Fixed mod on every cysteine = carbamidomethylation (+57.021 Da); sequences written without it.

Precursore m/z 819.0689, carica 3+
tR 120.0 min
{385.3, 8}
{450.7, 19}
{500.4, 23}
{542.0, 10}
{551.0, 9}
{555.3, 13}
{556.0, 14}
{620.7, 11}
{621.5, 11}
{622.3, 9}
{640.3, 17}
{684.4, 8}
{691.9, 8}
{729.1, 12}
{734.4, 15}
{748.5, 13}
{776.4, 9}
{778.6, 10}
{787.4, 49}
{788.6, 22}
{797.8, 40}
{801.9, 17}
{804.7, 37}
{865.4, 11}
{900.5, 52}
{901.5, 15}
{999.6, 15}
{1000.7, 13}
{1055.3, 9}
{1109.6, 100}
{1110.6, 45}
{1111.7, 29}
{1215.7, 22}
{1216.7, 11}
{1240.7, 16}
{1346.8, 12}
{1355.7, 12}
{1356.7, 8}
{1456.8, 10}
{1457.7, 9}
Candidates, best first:
- [+43.0058]-RGAPNTFIVTDMPFMSYHLSK	80%
- another sequence or form	20%
Explained peaks: 734.4: y6, 865.4: y7, 1109.6: y9, 555.3: y9++, 1240.7: y10, 620.7: y10++, 1355.7: y11, 1456.8: y12, 729.1: y12++, 778.6: y13++, 640.3: b6, 787.4: b7, 900.5: b8, 450.7: b8++, 999.6: b9, 500.4: b9++, 551.0: b10++, 1215.7: b11, 1346.8: b12, 1055.3: b18++, 385.3: b7-H2O++, 542.0: b10-H2O++, 788.6: b7 M+1, 901.5: b8 M+1, 1110.6: y9 M+1, 1216.7: b11 M+1, 1356.7: y11 M+1, 1457.7: y12 M+1

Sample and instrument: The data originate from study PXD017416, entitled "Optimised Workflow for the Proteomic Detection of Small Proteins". The sample was sourced from Bacillus subtilis subsp. subtilis str. 168. The sample: strain: 168 trp+; material: cells; extract: Lys-C digest; method: LTQ Orbitrap Elite, CID. The data were collected using CID fragmentation. Fragment m/z values are accurate only to about 0.5.